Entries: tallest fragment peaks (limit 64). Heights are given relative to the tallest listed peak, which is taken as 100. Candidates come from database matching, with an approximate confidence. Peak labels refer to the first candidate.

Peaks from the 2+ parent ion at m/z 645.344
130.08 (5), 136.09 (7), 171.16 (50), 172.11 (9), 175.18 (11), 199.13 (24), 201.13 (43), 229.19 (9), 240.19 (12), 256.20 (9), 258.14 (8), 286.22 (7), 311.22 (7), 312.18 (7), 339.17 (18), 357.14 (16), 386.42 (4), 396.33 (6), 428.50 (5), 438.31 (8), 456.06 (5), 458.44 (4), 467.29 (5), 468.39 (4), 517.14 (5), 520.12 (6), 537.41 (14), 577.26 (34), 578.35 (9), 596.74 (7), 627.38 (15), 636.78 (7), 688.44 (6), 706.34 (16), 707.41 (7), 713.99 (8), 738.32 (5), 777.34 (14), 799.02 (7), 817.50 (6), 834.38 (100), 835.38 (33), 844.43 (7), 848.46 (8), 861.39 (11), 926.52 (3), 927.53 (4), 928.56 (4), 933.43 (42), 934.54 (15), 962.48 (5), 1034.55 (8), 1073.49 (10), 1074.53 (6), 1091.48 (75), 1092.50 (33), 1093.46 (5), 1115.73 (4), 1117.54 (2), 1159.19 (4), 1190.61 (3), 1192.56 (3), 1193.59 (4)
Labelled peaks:
a2: 171.16
y1: 175.18
b2: 199.13
y2-NH3: 229.19
b3: 256.20
b4-H2O: 339.17
b4: 357.14
b5-H2O: 438.31
y9²⁺: 467.29
y11-H2O²⁺: 537.41
y5: 577.26
y5 M+1: 578.35
y6-H2O: 688.44
y6: 706.34
y6 M+1: 707.41
y7: 777.34
y8: 834.38
y8 M+1: 835.38
y9: 933.43
y9 M+1: 934.54
y10: 1034.55
y11-H2O: 1073.49
y11: 1091.48
y11 M+1: 1092.50
y12: 1190.61
Peptide call: VVGTVGAEPFSAR
Match confidence: confident, 99%
Mods: none; Molecular formula: C57H92N16O18; Theoretical neutral mass: 1288.6776 Da; Explained intensity: 68%; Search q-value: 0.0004; From protein: FRAS1-related extracellular matrix 2b (frem2b, B6IDE7); Organism: Danio rerio; Stretches of unproven order: P9-A12

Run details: The sample under study is from Danio rerio. Embryos dissociated with collagenase I; exosomes isolated from supernatant by ultracentrifugation; GFP-trap enrichment; nanoLC C18 100 min gradient on Orbitrap Fusion, HCD with ion trap MS2. Recorded for this sample: material: extracellular vesicles. Peptides were produced with trypsin as the protease. The spectra come from LTQ Orbitrap, and fragmentation was by HCD. Expect fragment mass errors of up to 0.5 m/z.